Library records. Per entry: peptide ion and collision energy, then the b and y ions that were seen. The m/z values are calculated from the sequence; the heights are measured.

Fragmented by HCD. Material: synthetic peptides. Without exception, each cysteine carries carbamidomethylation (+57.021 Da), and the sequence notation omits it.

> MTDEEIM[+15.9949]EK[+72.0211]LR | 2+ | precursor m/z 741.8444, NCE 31
BEGIN PEAKS
175.12: 0.823 y1
233.10: 0.658 b2
288.20: 0.591 y2
348.12: 0.402 b3
382.70: 0.057 y5++
439.24: 0.083 y6++
477.16: 0.256 b4
488.32: 0.553 y3
503.77: 0.019 y7++
606.21: 0.217 b5
617.36: 0.640 y4
625.80: 0.048 y9++
676.32: 0.063 y10++
719.29: 0.071 b6
764.40: 1.000 y5
877.48: 0.959 y6
995.37: 0.027 b8
1006.52: 0.823 y7
1135.57: 0.319 y8
1195.49: 0.007 b9
1250.59: 0.542 y9
1308.57: 0.030 b10
1351.64: 0.179 y10
END PEAKS

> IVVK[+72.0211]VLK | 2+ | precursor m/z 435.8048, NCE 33
BEGIN PEAKS
147.11: 0.203 y1
213.16: 0.328 b2
260.20: 0.236 y2
329.73: 0.022 y5++
359.27: 0.370 y3
512.34: 0.066 b4
559.38: 0.332 y4
658.45: 1.000 y5
757.52: 0.346 y6
END PEAKS

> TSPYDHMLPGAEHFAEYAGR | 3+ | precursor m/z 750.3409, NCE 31
BEGIN PEAKS
175.12: 0.785 y1
189.09: 0.338 b2
232.14: 0.105 y2
303.18: 0.119 y3
407.20: 0.036 y7++
466.24: 0.300 y4
473.21: 0.049 b8++
475.73: 0.326 y8++
550.25: 0.012 b10++
564.23: 0.016 b5
575.77: 0.133 y10++
595.28: 0.293 y5
604.28: 0.172 y11++
652.80: 1.000 y12++
666.32: 0.750 y6
709.35: 0.379 y13++
718.82: 0.152 b13++
774.87: 0.215 y14++
813.39: 0.883 y7
832.33: 0.298 b7
843.40: 0.167 y15++
892.39: 0.029 b16++
900.91: 0.037 y16++
945.41: 0.198 b8
950.45: 0.300 y8
973.92: 0.078 b17++
982.44: 0.071 y17++
1030.97: 0.091 y18++
1042.47: 0.018 b9
1074.48: 0.068 y19++
1079.49: 0.084 y9
1207.55: 0.044 y11
1299.57: 0.030 b12
1304.60: 0.330 y12
1417.69: 0.054 y13
1436.63: 0.071 b13
END PEAKS

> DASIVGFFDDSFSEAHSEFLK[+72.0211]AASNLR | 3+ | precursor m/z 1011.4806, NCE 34
BEGIN PEAKS
175.12: 0.205 y1
187.07: 0.497 b2
245.14: 0.015 y4++
274.10: 1.000 b3
288.20: 0.090 y2
387.19: 0.285 b4
402.25: 0.087 y3
486.26: 0.054 b5
489.28: 0.267 y4
543.28: 0.042 b6
560.32: 0.367 y5
631.35: 0.589 y6
722.88: 0.120 y12++
758.40: 0.070 y13++
822.92: 0.030 y14++
831.47: 0.446 y7
866.44: 0.083 y15++
939.97: 0.075 y16++
944.55: 0.294 y8
983.49: 0.251 y17++
1041.00: 0.157 y18++
1091.62: 0.439 y9
1098.51: 0.223 y19++
1172.05: 0.317 y20++
1220.66: 0.341 y10
1237.06: 0.057 b22++
1245.58: 0.126 y21++
1274.09: 0.547 y22++
1307.70: 0.900 y11
1316.10: 0.050 b24++
1323.63: 0.218 y23++
1444.75: 0.640 y12
1515.79: 0.412 y13
1644.83: 0.143 y14
1731.87: 0.251 y15
1878.93: 0.047 y16
1965.97: 0.027 y17
END PEAKS

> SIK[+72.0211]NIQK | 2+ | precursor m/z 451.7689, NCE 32
BEGIN PEAKS
147.11: 0.245 y1
201.12: 0.260 b2
258.14: 0.101 b4++
275.17: 0.104 y2
351.71: 0.047 y5++
388.26: 0.066 y3
401.24: 0.095 b3
408.25: 0.098 y6++
502.30: 0.233 y4
515.28: 0.060 b4
628.37: 0.037 b5
702.41: 1.000 y5
756.43: 0.009 b6
815.50: 0.018 y6
END PEAKS

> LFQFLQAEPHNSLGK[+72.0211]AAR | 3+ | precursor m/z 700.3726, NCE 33
BEGIN PEAKS
175.12: 0.110 y1
246.16: 0.042 y2
261.16: 0.287 b2
317.19: 0.074 y3
389.22: 0.379 b3
513.28: 0.198 y9++
517.31: 0.022 y4
536.29: 0.081 b4
561.80: 0.533 y10++
574.33: 0.161 y5
626.33: 0.036 y11++
649.37: 0.020 b5
661.84: 0.117 y12++
687.41: 0.072 y6
725.87: 0.095 y13++
774.45: 0.195 y7
782.42: 0.193 y14++
855.95: 0.238 y15++
888.49: 0.362 y8
919.98: 0.039 y16++
1025.55: 0.103 y9
1122.60: 1.000 y10
1251.64: 0.160 y11
1322.68: 0.165 y12
1450.74: 0.054 y13
1563.82: 0.021 y14
END PEAKS

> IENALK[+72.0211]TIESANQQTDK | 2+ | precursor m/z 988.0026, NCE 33
BEGIN PEAKS
147.11: 0.082 y1
243.13: 0.302 b2
262.14: 0.079 y2
357.18: 0.463 b3
363.19: 0.161 y3
428.21: 0.592 b4
491.25: 0.212 y4
541.30: 0.129 b5
619.30: 0.149 y5
733.35: 0.337 y6
741.41: 0.082 b6
804.38: 0.209 y7
842.46: 0.052 b7
891.42: 0.558 y8
955.55: 0.016 b8
1020.46: 0.641 y9
1084.59: 0.011 b9
1133.54: 0.466 y10
1234.59: 1.000 y11
1434.71: 0.501 y12
1547.79: 0.174 y13
1618.83: 0.039 y14
1732.87: 0.028 y15
END PEAKS

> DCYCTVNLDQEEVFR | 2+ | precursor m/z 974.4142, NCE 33
BEGIN PEAKS
175.12: 0.277 y1
276.06: 0.856 b2
322.19: 0.191 y2
421.26: 0.132 y3
439.13: 0.237 b3
550.30: 0.172 y4
679.34: 0.130 y5
807.40: 0.356 y6
922.43: 0.503 y7
1035.51: 0.279 y8
1149.55: 1.000 y9
1248.62: 0.428 y10
1349.67: 0.436 y11
1509.70: 0.233 y12
1672.76: 0.050 y13
END PEAKS

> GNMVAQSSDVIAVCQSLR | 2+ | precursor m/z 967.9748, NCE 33
BEGIN PEAKS
172.07: 0.533 b2
175.12: 0.208 y1
288.20: 0.035 y2
303.11: 0.740 b3
375.24: 0.127 y3
402.18: 0.151 b4
473.22: 0.104 b5
503.29: 0.095 y4
601.28: 0.038 b6
663.32: 0.565 y5
688.31: 0.040 b7
762.39: 0.319 y6
833.43: 0.834 y7
946.51: 0.583 y8
989.44: 0.029 b10
1045.58: 0.409 y9
1160.61: 0.302 y10
1247.64: 0.558 y11
1334.67: 1.000 y12
1462.73: 0.450 y13
1533.77: 0.862 y14
1632.84: 0.097 y15
END PEAKS

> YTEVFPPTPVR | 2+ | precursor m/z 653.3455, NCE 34
BEGIN PEAKS
175.12: 0.139 y1
265.12: 0.103 b2
274.19: 0.020 y2
333.70: 0.092 y6++
371.24: 0.052 y3
394.16: 0.169 b3
493.23: 0.035 b4
569.34: 0.118 y5
666.39: 1.000 y6
813.46: 0.472 y7
912.53: 0.151 y8
1041.57: 0.144 y9
1142.62: 0.018 y10
END PEAKS

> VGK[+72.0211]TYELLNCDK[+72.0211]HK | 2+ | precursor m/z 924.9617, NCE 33
BEGIN PEAKS
147.11: 0.295 y1
357.21: 1.000 b3
458.26: 0.241 b4
484.29: 0.399 y3
END PEAKS

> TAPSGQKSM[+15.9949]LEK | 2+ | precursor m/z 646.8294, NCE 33
BEGIN PEAKS
147.11: 1.000 y1
173.09: 0.179 b2
270.14: 0.130 b3
276.16: 0.799 y2
357.18: 0.189 b4
389.24: 0.691 y3
414.20: 0.113 b5
757.38: 0.160 b8
END PEAKS

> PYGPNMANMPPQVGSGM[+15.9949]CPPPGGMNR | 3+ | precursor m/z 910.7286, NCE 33
BEGIN PEAKS
175.12: 0.545 y1
261.12: 0.064 b2
289.16: 0.151 y2
318.14: 0.050 b3
1158.49: 0.275 y22++
1170.51: 0.354 b11
1207.02: 1.000 y23++
1235.53: 0.399 y24++
END PEAKS